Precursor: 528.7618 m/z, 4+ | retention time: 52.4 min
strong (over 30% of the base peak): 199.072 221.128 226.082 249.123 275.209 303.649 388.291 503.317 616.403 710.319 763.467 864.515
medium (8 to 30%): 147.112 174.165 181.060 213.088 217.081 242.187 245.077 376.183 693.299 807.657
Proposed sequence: ENKQNNFEDETFLDIKK
Probability: 0.90
Modifications: none
Calculated mass: 2111.0171 Da
Backbone bonds with an ion: 7 of 16
From protein: Uncharacterized protein (IGS65_000545, A0AAX1K3T2)
Protein positions: 102-118
Species: Streptococcus mutans
Precursor neutral mass: 2111.018 Da
Order not fixed by the main ion series: E1-E10
Interpreted peaks: y1 147.112, int ED-CO 217.081, int TF-CO 221.128, b2-H2O 226.082, int IK 242.187, int ED 245.077, int TF 249.123, y2 275.209, int FLD 376.183, y3 388.291, y4 503.317, y5 616.403, b6-H2O 710.319, y6 763.467, y7 864.515

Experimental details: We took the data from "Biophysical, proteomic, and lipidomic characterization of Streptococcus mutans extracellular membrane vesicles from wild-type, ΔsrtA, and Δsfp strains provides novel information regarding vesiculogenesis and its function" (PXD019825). The sample derives from Streptococcus mutans serotype C. Recorded for this sample: material: cytoplasmic membrane; medium: Terleckyj defined medium; genotype: sfp deletion. For digestion, trypsin was used. Data acquired on Q Exactive HF.